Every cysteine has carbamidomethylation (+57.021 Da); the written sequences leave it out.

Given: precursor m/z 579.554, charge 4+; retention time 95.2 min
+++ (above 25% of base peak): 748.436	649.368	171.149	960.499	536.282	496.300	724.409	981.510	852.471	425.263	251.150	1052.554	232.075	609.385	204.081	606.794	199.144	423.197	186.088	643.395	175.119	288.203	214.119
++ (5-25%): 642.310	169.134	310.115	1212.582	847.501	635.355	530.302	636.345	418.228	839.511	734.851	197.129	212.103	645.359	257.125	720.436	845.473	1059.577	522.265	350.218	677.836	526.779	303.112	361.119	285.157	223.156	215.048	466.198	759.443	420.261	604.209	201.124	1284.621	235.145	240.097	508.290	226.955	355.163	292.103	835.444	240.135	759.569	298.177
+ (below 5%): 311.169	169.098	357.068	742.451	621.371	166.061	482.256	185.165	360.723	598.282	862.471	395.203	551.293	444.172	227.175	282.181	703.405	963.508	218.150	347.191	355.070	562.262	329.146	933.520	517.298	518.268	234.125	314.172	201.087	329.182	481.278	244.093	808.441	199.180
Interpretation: GDHLLLVVNAACAEQDIAHLR
ID confidence: 0.99
Elemental formula: C99H163N31O31S
Matched intensity: 73%
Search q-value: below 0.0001
Protein's organism: Paracoccus denitrificans
Order not fixed by the main ion series: G1-H3
Labelled peaks: y_1+ (175.119), y_2+ (288.203), y_3+ (425.263), y_4+ (496.300), y_5+ (609.385), y_6+ (724.409), y_7+ (852.471), y_8+ (981.510), y_9+ (1052.554), y_9++ (526.779), y_10+ (1212.582), y_10++ (606.794), y_11++ (642.310), y_12++ (677.836), y_13++ (734.851), b_3+ (310.115), b_4+ (423.197), b_4++ (212.103), b_5+ (536.282), b_6+ (649.368), b_7+ (748.436), b_8+ (847.501), b_9++ (481.278), y_7-NH3+ (835.444), y_7-NH3++ (418.228), y_8-H2O+ (963.508), y_8-H2O++ (482.256), y_10-NH3++ (598.282), b_3-H2O+ (292.103), b_5-H2O+ (518.268), a_4+ (395.203), a_5+ (508.290), a_6+ (621.371), a_7+ (720.436), int(VV-CO) (171.149), int(NA) (186.088), int(VV) (199.144), int(LL-CO) (199.180), int(AE) (201.087), int(AC-CO) (204.081), int(VN) (214.119), int(HL-CO) (223.156), int(LL) (227.175), int(AC) (232.075), int(QD) (244.093), int(HL) (251.150), int(NAA) (257.125), int(VNA) (285.157), int(AAC) (303.112), int(AEQ) (329.146), int(CAE) (361.119), int(AEQD) (444.172)

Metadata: organism=Paracoccus denitrificans PD1222. The sample: strain: PD1222; material: cells; time: mid-exponential phase; extract: SDS lysate, tryptic peptides (SP3). Peptides were produced with trypsin as the protease. These spectra were measured on Q Exactive.